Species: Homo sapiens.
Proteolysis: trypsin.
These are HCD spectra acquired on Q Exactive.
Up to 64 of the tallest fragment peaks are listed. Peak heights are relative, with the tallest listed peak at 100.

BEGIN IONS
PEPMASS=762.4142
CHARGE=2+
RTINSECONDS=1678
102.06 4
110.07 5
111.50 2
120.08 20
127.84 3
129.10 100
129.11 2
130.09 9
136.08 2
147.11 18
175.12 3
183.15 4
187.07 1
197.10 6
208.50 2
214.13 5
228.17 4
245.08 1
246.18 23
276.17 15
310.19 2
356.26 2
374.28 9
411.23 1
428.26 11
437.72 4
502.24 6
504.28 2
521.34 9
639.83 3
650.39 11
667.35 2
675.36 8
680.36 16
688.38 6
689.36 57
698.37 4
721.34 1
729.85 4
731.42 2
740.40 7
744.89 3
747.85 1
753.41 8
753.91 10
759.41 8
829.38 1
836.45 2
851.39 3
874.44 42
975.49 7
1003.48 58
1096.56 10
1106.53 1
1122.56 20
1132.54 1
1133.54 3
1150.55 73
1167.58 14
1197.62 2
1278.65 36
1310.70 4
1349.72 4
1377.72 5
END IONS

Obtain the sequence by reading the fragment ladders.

The neutral mass calculated from the precursor m/z 762.4142 and charge 2+ is 1522.814 Da.

Here is the y series, read from the C-terminus and starting from water plus a proton (19.018):
y1 147.11: +128.09 = K
y2 246.18: +99.07 = V
y3 374.28: +128.10 = K
y4 521.34: +147.06 = F
y5 650.39: +129.05 = E
y 836.45: +186.06 = a gap (could be W, or A + D, or E + G, in either order)
y 1096.56: +260.11 = a gap (could be L/I + M(+15.99), or P + Y, in either order)
y 1197.62: +101.06 = T
y 1310.70: +113.08 = L/I
Last y ion to whole peptide (MH+): 213.12 = a gap (could be G + R, or N + V, in either order)

b series, N-terminal residue first, counted from a proton (1.007):
b2 214.13: +213.12 = a gap (could be G + R, or N + V, in either order)
b4 428.26: +214.13 = a gap (could be L/I + T, in either order)
b6 688.38: +260.12 = a gap (could be L/I + M(+15.99), or P + Y, in either order)
b7 759.41: +71.03 = A
b8 874.44: +115.03 = D
b9 1003.48: +129.04 = E
b10 1150.55: +147.07 = F
b11 1278.65: +128.10 = K
b12 1377.72: +99.07 = V
From the last b ion to the whole peptide (MH+ - H2O): 128.09 = K

Reading, N- to C-terminus: <gap 213.12>LT<gap 260.12>ADEFKVK (unresolved stretches are given as masses). Each L may be isoleucine.

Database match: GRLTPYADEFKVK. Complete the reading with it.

213.12 Da is GR, whose residues add up to 213.123.
260.12 Da is PY, whose residues add up to 260.116.
Peptide mass: 1522.814 Da (calculated).

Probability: 99%
Marked peaks: 147.11: y1 | 246.18: y2 | 374.28: y3 | 521.34: y4 | 650.39: y5 | 836.45: y7 | 1096.56: y9 | 1197.62: y10 | 1310.70: y11 | 214.13: b2 | 428.26: b4 | 688.38: b6 | 759.41: b7 | 874.44: b8 | 437.72: b8(2+) | 1003.48: b9 | 502.24: b9(2+) | 1150.55: b10 | 1278.65: b11 | 639.83: b11(2+) | 1377.72: b12 | 689.36: b12(2+) | 129.10: y1-H2O | 130.09: y1-NH3 | 228.17: y2-H2O | 356.26: y3-H2O | 197.10: b2-NH3 | 310.19: b3-NH3 | 411.23: b4-NH3 | 1132.54: b10-H2O | 680.36: b12-H2O(2+) | 731.42: a7 | 975.49: a9 | 1122.56: a10 | 1349.72: a12 | 753.41: precursor-H2O(2+) | 753.91: precursor-NH3(2+) | 187.07: internal AD | 245.08: internal DE | 276.17: internal FK | 504.28: internal EFKV | 102.06: immonium E | 120.08: immonium F | 136.08: immonium Y